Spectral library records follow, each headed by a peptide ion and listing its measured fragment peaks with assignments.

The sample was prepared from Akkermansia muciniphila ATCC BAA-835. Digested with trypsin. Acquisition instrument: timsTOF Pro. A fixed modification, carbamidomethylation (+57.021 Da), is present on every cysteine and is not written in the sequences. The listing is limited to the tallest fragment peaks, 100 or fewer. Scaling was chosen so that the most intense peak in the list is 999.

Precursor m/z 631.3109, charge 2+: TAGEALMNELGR
230.119 28
232.138 16 y(2)+
244.094 14 int NE
258.108 68 int AGE
277.113 15
286.150 32
288.136 13
326.172 14
329.144 21 int AGEA
331.159 12 a(4)+
332.161 27
341.146 32 b(4)-H2O+
345.226 65 y(3)+
351.125 12
353.118 12
359.155 93 b(4)+
371.193 39 int GEAL
385.171 22
386.240 10
389.633 14
398.210 12
402.205 16
412.181 26 b(5)-H2O+
413.191 12
414.229 29
415.196 16
426.235 14
430.192 65 b(5)+
442.227 30
452.237 12 y(8)++
456.207 10
474.263 49 y(4)+
480.240 12
502.231 22
508.265 32
515.276 26
516.283 26
525.262 59 b(6)-H2O+
529.254 13
530.208 12
530.224 10
531.261 11
543.277 79 b(6)+
545.268 45 y(10)++
553.211 12
561.234 11
566.292 12
572.287 12
582.284 41
588.306 291 y(5)+
600.297 30
601.727 13
605.317 111
621.788 11
622.246 31
622.282 23
622.303 23 precursor-H2O++
622.807 43
637.252 10
643.393 12
646.311 11
658.318 12
674.318 31 b(7)+
676.344 10
719.347 461 y(6)+
730.316 17
733.411 60
767.404 55
806.365 12
832.427 274 y(7)+
903.439 13
903.465 213 y(8)+
914.461 11
977.476 79
1017.508 62
1032.509 41 y(9)+
1046.492 14
1071.512 35 y(10)-H2O+
1089.530 135 y(10)+
1145.518 34
1160.541 19
1160.571 49 y(11)+
1164.581 15
1245.587 35
1245.632 26
1261.504 98
1261.624 999
1263.584 104
Reliability: 99%

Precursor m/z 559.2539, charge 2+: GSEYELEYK
217.083 24
228.094 45
229.153 45
242.154 36
248.113 34
256.092 86 b(3)-H2O+
265.120 178
274.099 80 b(3)+
281.149 23
293.113 80 int EY
293.174 33
310.174 262 y(2)+
330.129 25
344.118 52
344.126 30
347.188 22
350.142 21
354.169 41
368.120 25
369.143 36
372.175 75 int ELE
375.086 31
376.665 25
390.192 25
391.167 43
393.135 21
404.144 72
406.195 26 int YEL
409.167 48 a(4)+
419.160 23 b(4)-H2O+
421.209 47 y(3)-H2O+
437.162 39 b(4)+
439.217 288 y(3)+
450.726 26
453.245 26
457.176 40
465.175 28
469.206 32
471.218 27
475.729 29
490.234 23
495.234 23
498.210 22
501.294 37
507.138 29
507.243 32
513.710 25
514.263 22
514.668 28
517.224 50
517.264 33
520.730 29
522.254 21
524.194 25
529.707 22
530.738 30 y(8)++
535.236 80 int EYEL
537.740 63
541.227 27
544.227 24
550.247 183 precursor-H2O++
550.753 241 precursor-H2O++ iso1
552.298 511 y(4)+
552.317 42
566.202 110 b(5)+
581.251 23
603.133 25
607.204 28
618.274 31
630.357 22
631.224 21
635.210 41
646.266 22
661.308 24
663.329 183 y(5)-H2O+
664.280 79
670.303 28
679.290 26 b(6)+
681.311 96
681.343 635 y(5)+
697.389 23
698.299 38
699.286 31
727.294 29
763.356 44
774.354 30
775.356 37
790.327 50 b(7)-H2O+
807.380 34
808.334 25 b(7)+
843.406 65
844.406 999 y(6)+
855.407 25
892.298 80
955.434 116 y(7)-H2O+
957.269 29
973.446 233 y(7)+
974.472 25
1081.481 177
1117.508 206
Reliability: 99%

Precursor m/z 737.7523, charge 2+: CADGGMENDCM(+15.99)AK
204.078 18 a(2)+
347.104 31 b(3)+
365.194 12
404.123 10 b(4)+
461.144 19 b(5)+
506.158 11
592.183 16 b(6)+
622.206 11
622.713 28
626.716 10
640.250 11 y(5)+
658.727 15
673.229 11
689.793 11
690.273 12
697.741 12
720.231 38
729.244 124 precursor-NH3++
730.732 18
733.828 11
754.281 51 y(6)+
835.260 14 b(8)+
867.332 29
883.317 58 y(7)+
950.297 15 b(9)+
1071.397 28 y(9)+
1128.417 49 y(10)+
1243.438 19 y(11)+
1244.420 16
1410.510 41
1456.486 150
1474.501 999 precursor+
Reliability: 99%